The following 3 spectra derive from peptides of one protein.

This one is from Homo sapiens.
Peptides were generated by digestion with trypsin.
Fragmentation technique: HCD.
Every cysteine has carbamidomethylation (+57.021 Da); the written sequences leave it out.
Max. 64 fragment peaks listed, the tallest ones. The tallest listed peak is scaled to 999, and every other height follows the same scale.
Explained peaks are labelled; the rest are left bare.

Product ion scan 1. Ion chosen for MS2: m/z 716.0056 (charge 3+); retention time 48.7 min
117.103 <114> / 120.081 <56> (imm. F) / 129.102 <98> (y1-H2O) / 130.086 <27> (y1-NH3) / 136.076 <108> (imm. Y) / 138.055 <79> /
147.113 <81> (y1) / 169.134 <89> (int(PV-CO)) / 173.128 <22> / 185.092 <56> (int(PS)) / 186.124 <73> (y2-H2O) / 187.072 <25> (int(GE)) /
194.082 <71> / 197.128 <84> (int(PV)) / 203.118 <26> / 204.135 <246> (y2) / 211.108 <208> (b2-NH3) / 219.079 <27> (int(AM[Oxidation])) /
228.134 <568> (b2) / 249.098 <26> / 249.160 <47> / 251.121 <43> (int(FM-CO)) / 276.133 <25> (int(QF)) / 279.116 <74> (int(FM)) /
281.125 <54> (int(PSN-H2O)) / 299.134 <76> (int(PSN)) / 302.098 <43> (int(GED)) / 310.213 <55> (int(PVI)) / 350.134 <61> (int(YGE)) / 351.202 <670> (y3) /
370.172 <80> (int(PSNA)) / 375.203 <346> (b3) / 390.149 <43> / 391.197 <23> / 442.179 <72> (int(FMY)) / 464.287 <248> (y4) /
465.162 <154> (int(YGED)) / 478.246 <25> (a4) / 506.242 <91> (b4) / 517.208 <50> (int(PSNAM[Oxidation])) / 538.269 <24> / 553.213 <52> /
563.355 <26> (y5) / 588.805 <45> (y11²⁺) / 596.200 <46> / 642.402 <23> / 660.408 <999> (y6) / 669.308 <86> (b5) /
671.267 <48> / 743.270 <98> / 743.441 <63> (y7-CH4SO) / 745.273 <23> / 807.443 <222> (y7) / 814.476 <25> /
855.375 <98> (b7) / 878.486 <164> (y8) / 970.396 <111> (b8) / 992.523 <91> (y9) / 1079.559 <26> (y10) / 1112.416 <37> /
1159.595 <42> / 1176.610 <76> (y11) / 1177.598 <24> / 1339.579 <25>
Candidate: VQFMYGEDPSNAM[Oxidation]PVIFGK - firm

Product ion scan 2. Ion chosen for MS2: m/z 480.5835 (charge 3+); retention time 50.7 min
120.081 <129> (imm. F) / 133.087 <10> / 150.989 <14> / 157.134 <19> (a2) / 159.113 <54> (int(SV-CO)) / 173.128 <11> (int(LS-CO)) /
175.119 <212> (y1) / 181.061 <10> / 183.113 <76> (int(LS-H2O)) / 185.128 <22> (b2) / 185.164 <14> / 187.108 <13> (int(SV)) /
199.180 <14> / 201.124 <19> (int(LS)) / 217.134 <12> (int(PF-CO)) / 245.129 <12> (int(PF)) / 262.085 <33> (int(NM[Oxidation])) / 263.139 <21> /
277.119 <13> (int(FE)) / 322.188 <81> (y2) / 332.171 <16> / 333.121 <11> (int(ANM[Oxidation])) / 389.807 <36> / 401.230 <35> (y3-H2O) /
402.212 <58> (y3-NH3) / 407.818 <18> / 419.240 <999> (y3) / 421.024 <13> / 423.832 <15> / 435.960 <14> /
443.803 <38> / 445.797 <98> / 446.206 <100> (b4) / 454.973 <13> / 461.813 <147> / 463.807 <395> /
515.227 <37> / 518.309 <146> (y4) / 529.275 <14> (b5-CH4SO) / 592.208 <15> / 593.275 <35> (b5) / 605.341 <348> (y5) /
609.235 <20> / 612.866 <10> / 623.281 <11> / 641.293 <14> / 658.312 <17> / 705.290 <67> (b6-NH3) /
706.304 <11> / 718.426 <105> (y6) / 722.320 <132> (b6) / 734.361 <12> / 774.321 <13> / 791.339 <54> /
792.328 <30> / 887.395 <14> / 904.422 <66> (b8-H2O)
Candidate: IANM[Oxidation]FELSVPFR - firm

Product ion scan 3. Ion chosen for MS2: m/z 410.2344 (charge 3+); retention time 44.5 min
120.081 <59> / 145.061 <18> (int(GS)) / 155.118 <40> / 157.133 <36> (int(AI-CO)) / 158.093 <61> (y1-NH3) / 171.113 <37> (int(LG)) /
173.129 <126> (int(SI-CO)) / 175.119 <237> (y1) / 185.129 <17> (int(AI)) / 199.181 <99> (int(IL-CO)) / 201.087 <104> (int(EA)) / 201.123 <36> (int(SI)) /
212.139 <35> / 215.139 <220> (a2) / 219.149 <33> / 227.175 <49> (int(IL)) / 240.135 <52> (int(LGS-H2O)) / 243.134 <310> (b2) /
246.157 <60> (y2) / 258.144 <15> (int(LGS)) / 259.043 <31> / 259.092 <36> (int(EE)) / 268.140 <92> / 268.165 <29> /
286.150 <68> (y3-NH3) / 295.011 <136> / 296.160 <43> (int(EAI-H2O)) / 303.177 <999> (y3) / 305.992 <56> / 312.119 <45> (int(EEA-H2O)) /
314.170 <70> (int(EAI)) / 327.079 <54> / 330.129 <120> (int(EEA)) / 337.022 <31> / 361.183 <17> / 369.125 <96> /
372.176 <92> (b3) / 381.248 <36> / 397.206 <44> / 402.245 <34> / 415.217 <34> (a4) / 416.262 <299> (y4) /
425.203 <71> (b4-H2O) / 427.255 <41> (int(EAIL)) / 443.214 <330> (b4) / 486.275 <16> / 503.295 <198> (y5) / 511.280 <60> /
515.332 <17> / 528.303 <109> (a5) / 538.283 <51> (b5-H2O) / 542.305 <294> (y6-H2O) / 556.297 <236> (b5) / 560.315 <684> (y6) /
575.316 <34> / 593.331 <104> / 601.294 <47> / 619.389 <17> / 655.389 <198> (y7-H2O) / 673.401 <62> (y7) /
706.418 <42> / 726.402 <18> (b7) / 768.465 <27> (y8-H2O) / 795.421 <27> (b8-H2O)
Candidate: LEEAILGSIGAR - firm

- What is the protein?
  Dedicator of cytokinesis protein 7 (DOCK7, Q96N67).